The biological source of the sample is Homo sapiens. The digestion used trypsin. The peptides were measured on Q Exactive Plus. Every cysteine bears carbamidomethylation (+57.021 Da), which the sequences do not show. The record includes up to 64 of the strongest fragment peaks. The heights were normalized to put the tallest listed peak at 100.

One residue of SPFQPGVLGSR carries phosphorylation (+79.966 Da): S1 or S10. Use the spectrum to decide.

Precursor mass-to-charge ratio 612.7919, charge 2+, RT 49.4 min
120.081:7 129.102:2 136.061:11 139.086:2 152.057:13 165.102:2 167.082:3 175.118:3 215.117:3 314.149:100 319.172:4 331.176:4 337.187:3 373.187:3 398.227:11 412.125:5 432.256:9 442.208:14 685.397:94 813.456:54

Agreement with y4 at 432.256, y7 at 685.397 and y8 at 813.456 is found for S1 but not for S10. With the modification at S1, the peptide reads S(+79.97)PFQPGVLGSR.

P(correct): 99%
Peak assignments: 175.118 = y1, 319.172 = y3, 432.256 = y4, 685.397 = y7, 813.456 = y8, 412.125 = b3, 398.227 = y8-H2O^2+, 167.082 = b2-H3PO4, 314.149 = b3-H3PO4, 442.208 = b4-H3PO4, 373.187 = internal-PFQ, 120.081 = immonium F